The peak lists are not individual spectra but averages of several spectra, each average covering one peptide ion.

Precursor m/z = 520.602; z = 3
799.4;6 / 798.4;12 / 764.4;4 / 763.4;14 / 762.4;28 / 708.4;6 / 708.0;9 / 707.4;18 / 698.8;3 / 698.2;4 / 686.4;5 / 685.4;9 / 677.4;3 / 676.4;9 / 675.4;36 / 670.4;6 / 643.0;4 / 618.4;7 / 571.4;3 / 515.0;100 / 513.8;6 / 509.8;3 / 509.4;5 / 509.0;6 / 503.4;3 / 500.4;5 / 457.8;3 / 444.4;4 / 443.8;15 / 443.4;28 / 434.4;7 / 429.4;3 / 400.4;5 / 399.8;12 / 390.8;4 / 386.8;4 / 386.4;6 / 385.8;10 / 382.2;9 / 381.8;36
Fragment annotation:
503.4: y4
618.4: y5
675.4: y6
762.4: y7
381.8: y7 2+
500.4: b4
571.4: b5
685.4: b7
798.4: b8
399.8: b8 2+
443.4: b9 2+
707.4: b14 2+ or y14-H2O 2+
515.0: precursor-H2O 3+
676.4: y6 M+1
686.4: b7 M+1
763.4: y7 M+1
799.4: b8 M+1
Matches:
- KELEAGGLSGDNLEK (99%)
Molecular formula: C65H110N18O26
Theoretical neutral mass: 1558.7839 Da

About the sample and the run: The sample was prepared from Danio rerio. Peptide fragmentation: CID. Expect fragment mass errors of up to 0.5 m/z.